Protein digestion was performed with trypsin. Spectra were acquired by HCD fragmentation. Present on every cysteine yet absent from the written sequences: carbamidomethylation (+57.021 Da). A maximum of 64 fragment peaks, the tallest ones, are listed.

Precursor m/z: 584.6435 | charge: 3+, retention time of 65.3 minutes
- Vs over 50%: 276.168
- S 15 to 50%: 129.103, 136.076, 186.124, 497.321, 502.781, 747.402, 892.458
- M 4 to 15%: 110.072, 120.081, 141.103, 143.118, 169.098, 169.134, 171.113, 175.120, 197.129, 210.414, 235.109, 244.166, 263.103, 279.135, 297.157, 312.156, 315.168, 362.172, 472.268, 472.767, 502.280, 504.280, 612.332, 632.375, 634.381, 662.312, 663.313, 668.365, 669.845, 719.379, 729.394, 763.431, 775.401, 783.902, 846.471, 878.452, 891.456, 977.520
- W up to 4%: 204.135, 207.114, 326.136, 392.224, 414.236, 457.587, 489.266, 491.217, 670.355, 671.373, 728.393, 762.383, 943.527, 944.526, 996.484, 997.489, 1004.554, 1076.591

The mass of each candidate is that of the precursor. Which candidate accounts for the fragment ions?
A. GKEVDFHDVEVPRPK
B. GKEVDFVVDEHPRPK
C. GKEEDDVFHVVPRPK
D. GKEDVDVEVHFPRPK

Candidate B.

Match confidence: high, 99%
Peak annotations: 244.166: y2 | 497.321: y4 | 634.381: y5 | 763.431: y6 | 878.452: y7 | 977.520: y8 | 489.266: y8^2 | 1076.591: y9 | 612.332: y10^2 | 669.845: y11^2 | 719.379: y12^2 | 783.902: y13^2 | 186.124: b2 | 315.168: b3 | 414.236: b4 | 775.401: b7 | 129.103: y1-H2O | 169.098: b2-NH3 | 297.157: b3-H2O | 747.402: a7 | 362.172: internal VDF | 491.217: internal EVDF | 110.072: H immonium | 120.081: F immonium